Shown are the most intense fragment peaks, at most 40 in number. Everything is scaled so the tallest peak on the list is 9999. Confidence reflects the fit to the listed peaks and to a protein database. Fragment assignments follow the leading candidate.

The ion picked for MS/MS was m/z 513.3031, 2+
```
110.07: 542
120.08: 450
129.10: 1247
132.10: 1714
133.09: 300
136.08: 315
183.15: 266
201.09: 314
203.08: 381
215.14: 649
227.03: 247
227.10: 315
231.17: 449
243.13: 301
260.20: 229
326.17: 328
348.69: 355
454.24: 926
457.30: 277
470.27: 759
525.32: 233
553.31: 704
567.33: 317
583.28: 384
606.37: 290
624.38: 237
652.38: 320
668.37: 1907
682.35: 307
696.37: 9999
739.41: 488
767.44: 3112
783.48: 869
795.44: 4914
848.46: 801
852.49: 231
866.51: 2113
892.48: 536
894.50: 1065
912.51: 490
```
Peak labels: y1 +L at 132.10 | y2 +V at 231.17 | y7 at 783.48 | y8 +E at 912.51 | b2 +LE at 243.13 | b4 +AR at 470.27 | b5 +P at 567.33 | b6 +E at 696.37 | b6++ at 348.69 | b7 +V at 795.44 | b8 +V at 894.50 | a2 at 215.14 | a6 at 668.37 | a7 at 767.44 | a8 at 866.51 | int. EA at 201.09 | int. PE at 227.10 | int. PEV at 326.17 | int. EARP at 454.24
Best match: LEARPEVVL [secure, 99%]
Modifications: none; Elemental formula: C46H80N12O14; Intensity explained: 78%; Protein's organism: Homo sapiens; Precursor neutral mass: 1024.592 Da; Residues whose order the peaks leave open: A3-R4

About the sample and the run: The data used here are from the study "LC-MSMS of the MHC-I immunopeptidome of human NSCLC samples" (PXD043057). The sample comes from Homo sapiens. Sample details: material: lung tumor tissue; clinical group: non-small cell lung carcinoma; extract: MHC class I immunoprecipitation (W6/32), eluted peptides. Protease treatment was omitted before the peptides were measured. These spectra were measured on orbitrap.